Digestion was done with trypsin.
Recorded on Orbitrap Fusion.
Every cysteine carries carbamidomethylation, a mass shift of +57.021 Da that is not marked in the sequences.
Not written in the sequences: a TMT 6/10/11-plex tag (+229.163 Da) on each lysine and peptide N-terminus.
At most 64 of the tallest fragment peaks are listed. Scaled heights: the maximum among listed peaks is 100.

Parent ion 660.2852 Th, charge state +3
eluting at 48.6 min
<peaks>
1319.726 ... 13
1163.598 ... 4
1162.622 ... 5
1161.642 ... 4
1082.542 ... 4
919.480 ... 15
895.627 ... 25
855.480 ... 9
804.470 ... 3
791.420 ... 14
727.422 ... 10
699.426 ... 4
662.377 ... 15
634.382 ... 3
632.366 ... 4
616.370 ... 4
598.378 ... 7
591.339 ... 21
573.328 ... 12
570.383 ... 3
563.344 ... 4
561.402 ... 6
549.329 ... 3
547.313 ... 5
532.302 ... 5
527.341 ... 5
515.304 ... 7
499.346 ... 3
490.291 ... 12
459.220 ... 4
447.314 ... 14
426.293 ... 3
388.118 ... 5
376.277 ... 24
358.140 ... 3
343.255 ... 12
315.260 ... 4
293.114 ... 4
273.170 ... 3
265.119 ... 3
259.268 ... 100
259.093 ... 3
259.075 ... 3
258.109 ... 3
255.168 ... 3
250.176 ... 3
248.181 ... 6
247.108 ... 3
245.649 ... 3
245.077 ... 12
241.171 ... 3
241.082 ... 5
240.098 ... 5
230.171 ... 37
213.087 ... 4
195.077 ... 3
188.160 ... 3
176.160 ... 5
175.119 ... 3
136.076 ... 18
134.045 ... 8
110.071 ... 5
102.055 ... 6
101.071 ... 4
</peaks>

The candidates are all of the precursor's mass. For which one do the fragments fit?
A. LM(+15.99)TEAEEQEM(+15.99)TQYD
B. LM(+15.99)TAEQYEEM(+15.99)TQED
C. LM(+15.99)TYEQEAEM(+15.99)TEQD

Answer B: LM(+15.99)TAEQYEEM(+15.99)TQED. b and y ions with a match: 5 for A, 8 for B and 4 for C.

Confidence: 99%
Ions assigned: 134.045: y1 +D | 343.255: b1 +L | 490.291: b2 +M(+15.99) | 591.339: b3 +T | 662.377: b4 +A | 791.420: b5 +E | 919.480: b6 +Q | 1082.542: b7 +Y | 245.077: y2-H2O | 426.293: b2-CH4SO | 527.341: b3-CH4SO | 573.328: b3-H2O | 598.378: b4-CH4SO | 727.422: b5-CH4SO | 855.480: b6-CH4SO | 315.260: a1 | 563.344: a3 | 634.382: a4 | 101.071: imm. Q | 102.055: imm. E | 136.076: imm. Y | 230.171: whole tag